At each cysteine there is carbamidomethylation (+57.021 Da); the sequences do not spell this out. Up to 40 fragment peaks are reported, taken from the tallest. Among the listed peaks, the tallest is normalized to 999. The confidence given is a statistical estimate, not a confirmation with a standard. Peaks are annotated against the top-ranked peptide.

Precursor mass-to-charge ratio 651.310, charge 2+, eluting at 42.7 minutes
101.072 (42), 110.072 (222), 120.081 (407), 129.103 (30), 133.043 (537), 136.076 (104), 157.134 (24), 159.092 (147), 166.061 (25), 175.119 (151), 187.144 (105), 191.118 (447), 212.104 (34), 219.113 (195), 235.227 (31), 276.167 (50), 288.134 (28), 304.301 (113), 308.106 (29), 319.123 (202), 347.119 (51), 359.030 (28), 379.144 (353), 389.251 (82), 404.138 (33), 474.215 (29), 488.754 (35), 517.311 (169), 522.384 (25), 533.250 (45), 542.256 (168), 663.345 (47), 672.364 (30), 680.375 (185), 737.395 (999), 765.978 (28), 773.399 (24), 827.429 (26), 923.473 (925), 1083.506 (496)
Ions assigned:
- 175.119: y1
- 276.167: y2
- 389.251: y3
- 517.311: y4
- 680.375: y5
- 737.395: y6
- 923.473: y7
- 1083.506: y8
- 542.256: y8++
- 219.113: b2
- 379.144: b3
- 663.345: y5-NH3
- 533.250: y8-H2O++
- 191.118: a2
- 308.106: int. FC
- 319.123: int. CW-CO
- 347.119: int. CW
- 404.138: int. CWG
- 101.072: Imm-Q
- 120.081: Imm-F
- 133.043: Imm-C(cam)
- 136.076: Imm-Y
- 159.092: Imm-W
Likeliest peptide: AFCWGYQLTR (0.99)
Modified residues: only the fixed ones
Monoisotopic mass: 1300.6023 Da
Share of listed intensity explained: 88%
Bonds covered: 8 of 9
From protein: Zinc finger protein 283 (ZNF283, Q8N7M2)
Protein positions: 383-392
Order taken from the database: A1-F2

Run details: Sampled organism(s): Homo sapiens. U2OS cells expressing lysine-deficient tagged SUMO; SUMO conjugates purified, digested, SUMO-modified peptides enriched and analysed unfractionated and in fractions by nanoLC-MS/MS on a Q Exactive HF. Digestion enzyme: trypsin. Which fragmentation method? HCD.